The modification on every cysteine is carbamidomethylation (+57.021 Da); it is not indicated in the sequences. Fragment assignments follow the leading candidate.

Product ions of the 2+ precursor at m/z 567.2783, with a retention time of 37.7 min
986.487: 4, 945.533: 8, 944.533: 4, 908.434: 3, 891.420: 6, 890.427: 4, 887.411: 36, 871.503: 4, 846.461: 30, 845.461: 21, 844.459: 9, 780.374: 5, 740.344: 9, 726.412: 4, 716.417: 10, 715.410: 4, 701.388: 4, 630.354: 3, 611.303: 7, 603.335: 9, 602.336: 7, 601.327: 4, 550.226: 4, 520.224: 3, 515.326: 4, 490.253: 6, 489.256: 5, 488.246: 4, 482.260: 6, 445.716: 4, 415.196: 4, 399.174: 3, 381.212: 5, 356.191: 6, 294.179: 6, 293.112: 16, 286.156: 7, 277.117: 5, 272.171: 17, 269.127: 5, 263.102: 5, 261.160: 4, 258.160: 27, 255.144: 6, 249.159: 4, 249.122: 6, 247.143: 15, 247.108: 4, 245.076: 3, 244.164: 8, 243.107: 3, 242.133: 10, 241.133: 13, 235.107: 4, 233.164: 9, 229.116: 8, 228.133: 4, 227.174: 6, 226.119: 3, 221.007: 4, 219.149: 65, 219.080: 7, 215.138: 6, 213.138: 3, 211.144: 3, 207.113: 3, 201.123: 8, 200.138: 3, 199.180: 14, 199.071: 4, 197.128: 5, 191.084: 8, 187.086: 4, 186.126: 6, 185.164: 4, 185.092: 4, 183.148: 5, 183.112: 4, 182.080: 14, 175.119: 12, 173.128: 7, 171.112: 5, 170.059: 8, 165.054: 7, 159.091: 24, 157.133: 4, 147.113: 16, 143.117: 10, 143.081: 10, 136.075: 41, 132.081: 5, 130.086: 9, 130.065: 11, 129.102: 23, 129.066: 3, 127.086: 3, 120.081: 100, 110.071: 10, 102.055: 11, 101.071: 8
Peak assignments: 120.081 imm. F | 219.149 a2 | 887.411 y7 | 129.102 y1-H2O | 147.113 y1 | 247.143 b2 | 102.055 imm. E | 130.086 y1-NH3 | 740.344 y6 | 611.303 y5 | 482.260 y4 | 294.179 y2 | 381.212 y3 | 986.487 y8
Candidate: FVFEETSFK
Confidence: 0.99
Lower-ranked matches: none close
Molecular formula: C55H76N10O16 | Theoretical neutral mass: 1132.5441 Da | Precursor error: -1.8 ppm | Cleavages seen: 8 of 8 | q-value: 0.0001 | Order taken from the database: none

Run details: The sample was prepared from Arabidopsis thaliana. Anthers at flower stages 12-15 were collected; proteins were immunoprecipitated via the FLAG or GFP tag and analysed by LC-MS/MS on an LTQ instrument. The sample: material: anthers; time: flower stage 12-15; genotype: QQS overexpression (35S:QQS-GFP); extract: anti-GFP immunoprecipitation. The digesting enzyme was trypsin. Instrument: LTQ; fragmentation: HCD.